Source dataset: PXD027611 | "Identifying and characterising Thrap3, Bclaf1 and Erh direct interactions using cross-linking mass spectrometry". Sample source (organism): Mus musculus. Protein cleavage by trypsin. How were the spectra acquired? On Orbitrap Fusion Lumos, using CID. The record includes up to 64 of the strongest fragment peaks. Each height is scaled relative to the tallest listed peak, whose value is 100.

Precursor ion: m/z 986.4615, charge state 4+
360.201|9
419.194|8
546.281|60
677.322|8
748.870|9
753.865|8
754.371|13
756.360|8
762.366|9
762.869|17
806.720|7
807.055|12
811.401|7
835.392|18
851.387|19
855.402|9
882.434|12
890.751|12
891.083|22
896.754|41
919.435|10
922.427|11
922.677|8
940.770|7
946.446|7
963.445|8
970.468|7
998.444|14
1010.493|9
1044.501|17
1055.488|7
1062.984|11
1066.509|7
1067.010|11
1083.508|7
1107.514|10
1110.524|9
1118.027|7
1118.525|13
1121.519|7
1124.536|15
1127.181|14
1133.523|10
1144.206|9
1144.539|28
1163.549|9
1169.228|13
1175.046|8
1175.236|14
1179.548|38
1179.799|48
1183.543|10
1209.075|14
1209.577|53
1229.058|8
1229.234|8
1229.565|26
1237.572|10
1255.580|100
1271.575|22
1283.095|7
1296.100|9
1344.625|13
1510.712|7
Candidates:
1. VSAPPGSSAQQNMPPQM[Oxidation]M[Oxidation]GGPIQASAEVAQQGTMWQGR (75%)
2. VSAPPGSSAQQNMPPQMM[Oxidation]GGPIQASAEVAQQGTM[Oxidation]WQGR (10%)
Taxon: Mus musculus
Neutral mass: 3941.817 Da
Explained peaks (top candidate):
360.201|9 [y3]
419.194|8 [?]
546.281|60 [y4]
677.322|8 [y5]
748.870|9 [?]
753.865|8 [?]
754.371|13 [b9]
756.360|8 [?]
762.366|9 [?]
762.869|17 [?]
806.720|7 [?]
807.055|12 [?]
811.401|7 [?]
835.392|18 [y7]
851.387|19 [?]
855.402|9 [?]
882.434|12 [b10]
890.751|12 [?]
891.083|22 [?]
896.754|41 [?]
919.435|10 [?]
922.427|11 [?]
922.677|8 [?]
940.770|7 [?]
946.446|7 [?]
963.445|8 [y8]
970.468|7 [?]
998.444|14 [?]
1010.493|9 [b11]
1044.501|17 [?]
1055.488|7 [?]
1062.984|11 [?]
1066.509|7 [?]
1067.010|11 [?]
1083.508|7 [?]
1107.514|10 [b12-NH3]
1110.524|9 [?]
1118.027|7 [?]
1118.525|13 [?]
1121.519|7 [?]
1124.536|15 [b12]
1127.181|14 [?]
1133.523|10 [?]
1144.206|9 [?]
1144.539|28 [y10-H2O]
1163.549|9 [?]
1169.228|13 [?]
1175.046|8 [?]
1175.236|14 [?]
1179.548|38 [?]
1179.799|48 [?]
1183.543|10 [y22^2]
1209.075|14 [?]
1209.577|53 [?]
1229.058|8 [?]
1229.234|8 [?]
1229.565|26 [?]
1237.572|10 [b13-H2O]
1255.580|100 [b13]
1271.575|22 [?]
1283.095|7 [?]
1296.100|9 [y24^2]
1344.625|13 [y25^2]
1510.712|7 [?]